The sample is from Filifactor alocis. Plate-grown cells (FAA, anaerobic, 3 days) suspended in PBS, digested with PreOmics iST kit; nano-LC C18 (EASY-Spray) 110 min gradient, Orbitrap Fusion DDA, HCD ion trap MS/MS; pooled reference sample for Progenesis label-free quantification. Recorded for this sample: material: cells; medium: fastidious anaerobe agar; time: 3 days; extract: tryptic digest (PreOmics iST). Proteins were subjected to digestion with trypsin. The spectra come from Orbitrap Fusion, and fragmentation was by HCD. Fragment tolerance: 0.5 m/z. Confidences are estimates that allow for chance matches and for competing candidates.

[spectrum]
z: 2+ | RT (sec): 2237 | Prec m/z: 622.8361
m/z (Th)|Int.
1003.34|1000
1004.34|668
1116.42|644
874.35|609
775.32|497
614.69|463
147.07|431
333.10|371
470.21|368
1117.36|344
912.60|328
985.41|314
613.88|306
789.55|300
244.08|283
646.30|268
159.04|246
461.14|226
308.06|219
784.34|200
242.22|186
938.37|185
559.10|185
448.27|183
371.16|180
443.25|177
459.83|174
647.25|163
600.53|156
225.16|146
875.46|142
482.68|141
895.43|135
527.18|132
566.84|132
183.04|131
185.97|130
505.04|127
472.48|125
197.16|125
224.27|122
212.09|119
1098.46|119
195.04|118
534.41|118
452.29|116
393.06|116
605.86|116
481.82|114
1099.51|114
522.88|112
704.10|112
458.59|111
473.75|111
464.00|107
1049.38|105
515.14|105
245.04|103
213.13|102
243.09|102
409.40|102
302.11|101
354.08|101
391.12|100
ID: KLEVEGQQWK
Confidence: confident, 99%
PTMs: none | Chemical formula: C56H89N15O17 | Calculated mass: 1243.6561 Da | Error: +1.3 ppm | Share of listed intensity explained: 58% | Bonds covered: 8 of 9 | Protein match: TFIIB-type zinc ribbon-containing protein (HMPREF0389_01375, D6GTD7) | Location: 331-340 | Protein's organism: Filifactor alocis | Neutral mass: 1243.658 Da | Order taken from the database: G6-Q7
Fragment matches:
- y1, 147.07
- W immonium, 159.04
- b2-NH3, 225.16
- b2, 242.22
- y2, 333.10
- b3-NH3, 354.08
- b3, 371.16
- y3-H2O, 443.25
- b4-H2O, 452.29
- y3, 461.14
- b4, 470.21
- precursor-H2O²⁺, 613.88
- precursor-NH3²⁺, 614.69
- y5, 646.30
- y6, 775.32
- b7, 784.34
- y7, 874.35
- y7 M+1, 875.46
- b8-NH3, 895.43
- y8, 1003.34
- y8 M+1, 1004.34
- b9, 1098.46
- y9, 1116.42
- y9 M+1, 1117.36